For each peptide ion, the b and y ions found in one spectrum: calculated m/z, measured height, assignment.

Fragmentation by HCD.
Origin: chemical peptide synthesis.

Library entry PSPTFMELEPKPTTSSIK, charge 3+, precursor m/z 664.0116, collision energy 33
147.113	207	y1
185.092	488	b2
260.197	36	y2
347.229	32	y3
367.208	80	y7²⁺
434.261	66	y4
479.782	121	y9²⁺
530.261	29	b5
535.309	118	y5
600.845	74	y11²⁺
636.356	80	y6
665.367	110	y12²⁺
730.887	245	y13²⁺
733.409	999	y7
790.344	71	b7
804.421	443	y14²⁺
854.945	322	y15²⁺
861.504	73	y8
903.471	484	y16²⁺
946.987	165	y17²⁺
958.557	912	y9
1087.599	193	y10
1200.683	203	y11
1329.726	148	y12
1460.766	90	y13

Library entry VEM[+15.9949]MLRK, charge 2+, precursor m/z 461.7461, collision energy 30
147.113	282	y1
229.118	691	b2
303.214	116	y2
347.691	435	y5²⁺
376.154	54	b3
412.212	435	y6²⁺
416.298	200	y3
547.338	255	y4
694.374	999	y5
776.379	50	b6
823.416	538	y6

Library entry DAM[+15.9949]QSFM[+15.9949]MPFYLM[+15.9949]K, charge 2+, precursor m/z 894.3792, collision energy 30
147.113	218	y1
187.071	101	b2
294.148	560	y2
334.107	486	b3
407.232	449	y3
462.165	157	b4
549.197	216	b5
570.296	334	y4
696.266	69	b6
717.364	66	y5
801.347	91	y12²⁺
814.417	999	y6
843.301	167	b7
945.457	312	y7
974.342	87	b8
1092.493	221	y8
1239.561	226	y9
1326.593	214	y10
1454.652	43	y11

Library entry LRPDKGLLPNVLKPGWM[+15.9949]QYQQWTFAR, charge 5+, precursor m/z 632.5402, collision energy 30
175.119	164	y1
246.156	112	y2
247.640	52	y4²⁺
270.192	84	b2
340.679	39	y5²⁺
390.740	43	b7²⁺
393.224	396	y3
447.282	218	b8²⁺
482.272	48	b4
494.272	999	y4
495.808	61	b9²⁺
552.830	94	b10²⁺
595.689	136	b16³⁺
602.364	194	b11²⁺
610.367	32	b5
644.701	171	b17³⁺
658.906	203	b12²⁺
680.352	630	y5
687.387	315	b18³⁺
722.954	53	b13²⁺
741.742	200	b19³⁺
784.428	155	b20³⁺
808.410	277	y6
827.114	62	b21³⁺
893.557	151	b8
936.469	43	y7

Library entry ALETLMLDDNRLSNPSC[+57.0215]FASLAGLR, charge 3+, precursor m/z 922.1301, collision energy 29
175.119	182	y1
185.128	271	b2
314.171	169	b3
345.224	50	y3
415.219	204	b4
416.262	51	y4
528.303	109	b5
589.803	356	y11²⁺
616.378	179	y6
659.343	122	b6
687.415	165	y7
793.896	74	b14²⁺
824.933	380	y15²⁺
834.483	175	y8
881.954	265	y16²⁺
939.468	259	y17²⁺
994.514	176	y9
996.981	951	y18²⁺
1053.523	779	y19²⁺
1081.546	155	y10
1119.044	999	y20²⁺
1175.586	280	y21²⁺
1178.599	465	y11
1210.583	115	b22²⁺
1226.110	296	y22²⁺
1290.631	175	y23²⁺
1379.674	77	y13
1586.784	125	b14